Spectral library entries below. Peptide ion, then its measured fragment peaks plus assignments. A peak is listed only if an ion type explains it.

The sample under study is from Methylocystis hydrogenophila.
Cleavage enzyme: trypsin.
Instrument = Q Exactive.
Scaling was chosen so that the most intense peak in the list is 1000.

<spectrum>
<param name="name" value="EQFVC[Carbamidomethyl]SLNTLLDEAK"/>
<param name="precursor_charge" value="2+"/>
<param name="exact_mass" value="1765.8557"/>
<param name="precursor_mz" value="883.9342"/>
<peaks>
<peak mass="129.102" y="170" label="y1-H2O"/>
<peak mass="133.043" y="73" label="C(cam) immonium"/>
<peak mass="147.113" y="141" label="y1"/>
<peak mass="201.086" y="42" label="int(EA)"/>
<peak mass="201.123" y="47" label="y2-NH3"/>
<peak mass="218.150" y="155" label="y2"/>
<peak mass="219.149" y="268" label="int(FV-CO)"/>
<peak mass="227.176" y="46" label="int(LL)"/>
<peak mass="240.098" y="613" label="b2-H2O"/>
<peak mass="241.080" y="149" label="b2-NH3"/>
<peak mass="247.143" y="39" label="int(FV)"/>
<peak mass="258.108" y="808" label="b2"/>
<peak mass="329.183" y="159" label="y3-H2O"/>
<peak mass="347.193" y="159" label="y3"/>
<peak mass="387.166" y="815" label="b3-H2O"/>
<peak mass="405.177" y="492" label="b3"/>
<peak mass="407.177" y="80" label="int(FVC[Carbamidomethyl])"/>
<peak mass="462.219" y="294" label="y4"/>
<peak mass="486.235" y="240" label="b4-H2O"/>
<peak mass="504.246" y="75" label="b4"/>
<peak mass="552.303" y="188" label="y10²⁺"/>
<peak mass="575.307" y="290" label="y5"/>
<peak mass="623.312" y="79" label="y11-H2O²⁺"/>
<peak mass="688.387" y="166" label="y6"/>
<peak mass="789.436" y="191" label="y7"/>
<peak mass="886.460" y="91" label="y8-NH3"/>
<peak mass="903.478" y="436" label="y8"/>
<peak mass="1016.568" y="240" label="y9"/>
<peak mass="1103.598" y="613" label="y10"/>
<peak mass="1246.607" y="146" label="y11-NH3"/>
<peak mass="1263.627" y="1000" label="y11"/>
<peak mass="1362.693" y="361" label="y12"/>
<peak mass="1509.764" y="261" label="y13"/>
</peaks>
</spectrum>
Confidence in the match: 0.99

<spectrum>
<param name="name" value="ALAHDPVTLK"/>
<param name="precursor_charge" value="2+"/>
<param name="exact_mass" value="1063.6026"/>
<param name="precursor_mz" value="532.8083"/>
<peaks>
<peak mass="74.061" y="36" label="T immonium"/>
<peak mass="84.081" y="115" label="K-NH3 immonium"/>
<peak mass="86.097" y="1000" label="L/I immonium"/>
<peak mass="110.072" y="186" label="H immonium"/>
<peak mass="129.102" y="209" label="y1-H2O"/>
<peak mass="130.086" y="113" label="y1-NH3"/>
<peak mass="147.113" y="219" label="y1"/>
<peak mass="157.134" y="173" label="a2"/>
<peak mass="185.129" y="139" label="b2"/>
<peak mass="260.196" y="100" label="y2"/>
<peak mass="294.156" y="334" label="b6-H2O²⁺"/>
<peak mass="324.130" y="35" label="int(AHD)"/>
<peak mass="328.187" y="574" label="y6-NH3²⁺"/>
<peak mass="361.241" y="28" label="y3"/>
<peak mass="393.220" y="27" label="b4"/>
<peak mass="405.231" y="152" label="y7²⁺"/>
<peak mass="440.748" y="127" label="y8²⁺"/>
<peak mass="497.282" y="25" label="y9²⁺"/>
<peak mass="508.253" y="98" label="b5"/>
<peak mass="557.367" y="116" label="y5"/>
<peak mass="672.393" y="52" label="y6"/>
<peak mass="704.360" y="30" label="b7"/>
<peak mass="809.446" y="43" label="y7"/>
<peak mass="880.499" y="38" label="y8"/>
</peaks>
</spectrum>
Confidence in the match: 0.99

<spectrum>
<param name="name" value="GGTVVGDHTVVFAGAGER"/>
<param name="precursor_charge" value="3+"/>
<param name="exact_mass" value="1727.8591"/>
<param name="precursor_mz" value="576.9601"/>
<peaks>
<peak mass="120.081" y="696" label="F immonium"/>
<peak mass="158.092" y="88" label="y1-NH3"/>
<peak mass="173.129" y="140" label="int(TV-CO)"/>
<peak mass="175.119" y="416" label="y1"/>
<peak mass="183.113" y="81" label="int(TV-H2O)"/>
<peak mass="191.118" y="114" label="int(FA-CO)"/>
<peak mass="198.087" y="216" label="b3-H2O"/>
<peak mass="201.123" y="80" label="int(TV)"/>
<peak mass="216.098" y="202" label="b3"/>
<peak mass="219.113" y="127" label="int(FA)"/>
<peak mass="287.173" y="74" label="a4"/>
<peak mass="297.155" y="278" label="b4-H2O"/>
<peak mass="310.114" y="76" label="int(GDH)"/>
<peak mass="315.166" y="176" label="b4"/>
<peak mass="361.183" y="157" label="y3"/>
<peak mass="396.224" y="62" label="b5-H2O"/>
<peak mass="403.694" y="85" label="b9-H2O²⁺"/>
<peak mass="411.162" y="78" label="int(GDHT)"/>
<peak mass="432.221" y="138" label="y4"/>
<peak mass="462.235" y="152" label="b10²⁺"/>
<peak mass="489.241" y="1000" label="y5"/>
<peak mass="560.278" y="720" label="y6"/>
<peak mass="563.294" y="150" label="y11-H2O²⁺"/>
<peak mass="572.297" y="125" label="y11²⁺"/>
<peak mass="649.317" y="106" label="y13-H2O²⁺"/>
<peak mass="658.325" y="140" label="y13²⁺"/>
<peak mass="698.852" y="183" label="y14-H2O²⁺"/>
<peak mass="707.347" y="830" label="y7"/>
<peak mass="707.857" y="397" label="y14²⁺"/>
<peak mass="757.396" y="119" label="y15²⁺"/>
<peak mass="806.413" y="594" label="y8"/>
<peak mass="824.396" y="101" label="b9"/>
<peak mass="923.458" y="182" label="b10"/>
<peak mass="1006.532" y="253" label="y10"/>
<peak mass="1022.526" y="199" label="b11"/>
</peaks>
</spectrum>
Confidence in the match: 0.99